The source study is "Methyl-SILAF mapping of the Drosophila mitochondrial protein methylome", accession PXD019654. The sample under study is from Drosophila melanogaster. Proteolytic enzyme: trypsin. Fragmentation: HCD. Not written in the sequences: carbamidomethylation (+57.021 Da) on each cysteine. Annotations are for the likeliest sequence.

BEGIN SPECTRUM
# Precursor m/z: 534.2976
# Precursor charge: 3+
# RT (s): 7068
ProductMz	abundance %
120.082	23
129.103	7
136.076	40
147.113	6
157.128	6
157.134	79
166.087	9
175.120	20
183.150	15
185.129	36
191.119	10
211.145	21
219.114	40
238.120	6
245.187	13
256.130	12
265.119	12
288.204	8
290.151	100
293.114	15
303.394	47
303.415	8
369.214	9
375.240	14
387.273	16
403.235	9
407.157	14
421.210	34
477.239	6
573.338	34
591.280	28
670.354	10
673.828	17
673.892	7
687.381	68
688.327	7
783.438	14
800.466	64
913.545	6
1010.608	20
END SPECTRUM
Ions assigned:
| m/z | ion |
|---|---|
| 175.12 | y1 |
| 288.20 | y2 |
| 387.27 | y3 |
| 573.34 | y5 |
| 687.38 | y6 |
| 800.47 | y7 |
| 913.55 | y8 |
| 1010.61 | y9 |
| 185.13 | b2 |
| 477.24 | b4 |
| 591.28 | b5 |
| 688.33 | b6 |
| 670.35 | y6-NH3 |
| 783.44 | y7-NH3 |
| 157.13 | a2 |
| 183.15 | internal-PL-CO |
| 211.15 | internal-PL |
| 265.12 | internal-YE-CO |
| 293.11 | internal-YE |
| 407.16 | internal-YEN |
| 136.08 | imm Y |
Peptide call: AIYENPLLNGEVIR, 99%
Modified residues: none | Calculated monoisotopic mass: 1599.8621 Da | Precursor error: +5.6 ppm | Matched intensity: 59% | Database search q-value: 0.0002 | Species: Drosophila melanogaster